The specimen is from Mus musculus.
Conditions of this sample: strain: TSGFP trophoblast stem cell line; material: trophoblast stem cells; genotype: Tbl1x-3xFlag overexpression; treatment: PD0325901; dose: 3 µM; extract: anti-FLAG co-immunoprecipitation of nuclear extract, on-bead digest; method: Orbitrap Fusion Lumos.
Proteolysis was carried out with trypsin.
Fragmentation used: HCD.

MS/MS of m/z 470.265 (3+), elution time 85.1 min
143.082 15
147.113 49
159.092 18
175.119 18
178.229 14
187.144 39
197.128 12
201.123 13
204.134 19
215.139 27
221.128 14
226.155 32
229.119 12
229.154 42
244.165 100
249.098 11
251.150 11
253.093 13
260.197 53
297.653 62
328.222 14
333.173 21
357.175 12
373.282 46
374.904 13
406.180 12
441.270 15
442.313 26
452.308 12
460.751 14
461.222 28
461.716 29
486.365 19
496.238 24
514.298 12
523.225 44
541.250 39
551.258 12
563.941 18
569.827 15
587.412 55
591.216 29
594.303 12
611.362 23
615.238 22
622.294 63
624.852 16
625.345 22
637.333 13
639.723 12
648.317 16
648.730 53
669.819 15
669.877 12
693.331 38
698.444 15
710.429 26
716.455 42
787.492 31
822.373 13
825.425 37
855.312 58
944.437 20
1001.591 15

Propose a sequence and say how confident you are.
AAQHDVAETILLK (very strong, 99%)

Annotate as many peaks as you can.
{"147.113": "y(1)", "260.197": "y(2)", "373.282": "y(3)", "187.144": "y(3)^2+", "486.365": "y(4)", "587.412": "y(5)", "716.455": "y(6)", "787.492": "y(7)", "1001.591": "y(9)", "569.827": "y(10)^2+", "143.082": "b(2)", "523.225": "b(5)", "622.294": "b(6)", "693.331": "b(7)", "822.373": "b(8)", "698.444": "y(6)-18", "624.852": "y(11)-18^2+", "625.345": "y(11)-17^2+", "594.303": "a(6)", "328.222": "internal-TIL"}

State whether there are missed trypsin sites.
It has none.

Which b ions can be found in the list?
b2, b5, b6, b7 and b8.